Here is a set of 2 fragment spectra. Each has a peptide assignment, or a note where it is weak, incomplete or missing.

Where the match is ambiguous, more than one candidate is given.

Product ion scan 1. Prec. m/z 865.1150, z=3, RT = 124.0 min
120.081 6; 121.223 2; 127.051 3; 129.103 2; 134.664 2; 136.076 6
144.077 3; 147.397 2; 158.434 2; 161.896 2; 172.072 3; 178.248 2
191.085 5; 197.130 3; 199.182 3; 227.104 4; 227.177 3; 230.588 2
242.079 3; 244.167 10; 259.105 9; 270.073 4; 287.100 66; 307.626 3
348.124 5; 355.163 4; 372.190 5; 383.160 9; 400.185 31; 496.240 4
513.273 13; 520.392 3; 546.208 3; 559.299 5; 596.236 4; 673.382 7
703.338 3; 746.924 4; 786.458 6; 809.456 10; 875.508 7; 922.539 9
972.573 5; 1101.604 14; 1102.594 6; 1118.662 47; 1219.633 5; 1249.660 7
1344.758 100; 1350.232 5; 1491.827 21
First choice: (+57.02)-NDIILESMEFPEPVIHLSVEPK (0.65); alternatively ND(+57.02)IILESMEFPEPVIHLSVEPK (0.15); alternatively something else (0.20)
Same sequence; the site is what is uncertain.
Explained peaks, taking the likeliest candidate: y2 (244.167) | y7 (809.456) | y8 (922.539) | y10 (1118.662) | y12 (1344.758) | y13 (1491.827) | b1 (172.072) | b2 (287.100) | b3 (400.185) | b4 (513.273) | y1-H2O (129.103) | b2-NH3 (270.073) | b3-NH3 (383.160) | b4-NH3 (496.240) | a1 (144.077) | a2 (259.105) | a3 (372.190) | PV internal (197.130) | II-CO internal (199.182) | PE internal (227.104) | II internal (227.177) | ESM internal (348.124) | imm F (120.081)

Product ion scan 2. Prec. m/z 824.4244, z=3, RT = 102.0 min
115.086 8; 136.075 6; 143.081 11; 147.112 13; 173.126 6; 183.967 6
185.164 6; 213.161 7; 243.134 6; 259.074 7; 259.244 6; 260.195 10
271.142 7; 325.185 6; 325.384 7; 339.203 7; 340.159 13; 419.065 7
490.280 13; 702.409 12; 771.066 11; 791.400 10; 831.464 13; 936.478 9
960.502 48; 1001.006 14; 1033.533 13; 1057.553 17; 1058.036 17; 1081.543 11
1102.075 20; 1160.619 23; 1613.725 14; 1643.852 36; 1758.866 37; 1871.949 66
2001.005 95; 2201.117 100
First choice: AAQSLELDERPLEDISDVTELK (0.55); alternatively AAQSLELDERPLDEISDVTELK (0.35)
The evidence is split between these peptides.
Explained peaks, taking the likeliest candidate: y1 (147.112) | y2 (260.195) | y4 (490.280) | y7 (791.400) | y14 (1643.852) | y15 (1758.866) | y16 (1871.949) | y16^2 (936.478) | y17 (2001.005) | y17^2 (1001.006) | y18^2 (1057.553) | y19 (2201.117) | b2 (143.081) | b3 (271.142) | b4-H2O (340.159) | a2 (115.086) | LE internal (243.134)

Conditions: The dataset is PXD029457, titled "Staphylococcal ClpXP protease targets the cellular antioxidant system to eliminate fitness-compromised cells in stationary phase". Species sampled: Staphylococcus aureus. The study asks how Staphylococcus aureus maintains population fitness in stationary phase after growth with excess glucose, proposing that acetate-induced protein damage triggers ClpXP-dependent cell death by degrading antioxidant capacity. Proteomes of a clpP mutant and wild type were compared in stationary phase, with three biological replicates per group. The digesting enzyme was trypsin. Recorded on Orbitrap Fusion Lumos.